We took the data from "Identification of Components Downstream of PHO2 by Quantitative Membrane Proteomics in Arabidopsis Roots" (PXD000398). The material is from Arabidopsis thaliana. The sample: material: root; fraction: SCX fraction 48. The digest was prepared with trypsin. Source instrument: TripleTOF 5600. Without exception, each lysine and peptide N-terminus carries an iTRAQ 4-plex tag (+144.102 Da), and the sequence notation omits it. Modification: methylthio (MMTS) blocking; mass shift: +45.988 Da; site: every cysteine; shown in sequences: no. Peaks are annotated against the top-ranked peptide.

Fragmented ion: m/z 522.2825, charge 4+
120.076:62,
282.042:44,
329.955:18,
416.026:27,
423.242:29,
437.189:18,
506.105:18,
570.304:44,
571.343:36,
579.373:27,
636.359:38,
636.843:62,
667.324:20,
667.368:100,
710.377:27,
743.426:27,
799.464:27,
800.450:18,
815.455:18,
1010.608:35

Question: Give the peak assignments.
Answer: y3 +FTR at 423.242 | y4 +F at 570.304 | y5 +P at 667.368 | b3 +KYY at 743.426 | b4 +G at 800.450 | b6 +PL at 1010.608 | b8^2 +FD at 636.843 | b9^2 +F at 710.377

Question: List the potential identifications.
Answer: KYYGPLFDFPFFTR [99%]

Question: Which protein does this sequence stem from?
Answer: ATP-dependent helicase BRM (BRM, Q6EVK6), residues 650 to 663 (not unique: other genes encoding it, 3).

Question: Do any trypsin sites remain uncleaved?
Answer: It contains 1, located after K1.

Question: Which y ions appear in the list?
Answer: y3, y4 and y5.

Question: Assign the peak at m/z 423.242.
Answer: m/z 423.242 is assigned as y3, that is, the last 3 residues (FTR), charge 1+.